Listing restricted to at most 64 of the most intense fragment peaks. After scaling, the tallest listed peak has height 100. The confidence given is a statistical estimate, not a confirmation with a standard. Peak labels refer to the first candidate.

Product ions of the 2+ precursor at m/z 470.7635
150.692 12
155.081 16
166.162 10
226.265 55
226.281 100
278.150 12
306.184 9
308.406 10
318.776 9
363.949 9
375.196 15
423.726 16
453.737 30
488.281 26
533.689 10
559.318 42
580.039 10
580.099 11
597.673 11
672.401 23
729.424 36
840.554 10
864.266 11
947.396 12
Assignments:
375.196	y3
488.281	y4
559.318	y5
672.401	y6
729.424	y7
Best match: NPGLALAER
Chance of being right: 0.99
Modifications: none | Chemical formula: C40H69N13O13 | Error: -1.4 ppm | Protein: DUF1308 domain-containing protein (CHLRE_02g083400v5, A0A2K3E0S1)

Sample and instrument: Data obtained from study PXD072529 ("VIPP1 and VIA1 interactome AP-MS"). Organisms in this study: Synechocystis sp. PCC 6803 and Chlamydomonas reinhardtii. The sample: extract: co-immunoprecipitation eluate, in-gel trypsin digest. Digestion was done with trypsin. Fragmentation technique: HCD.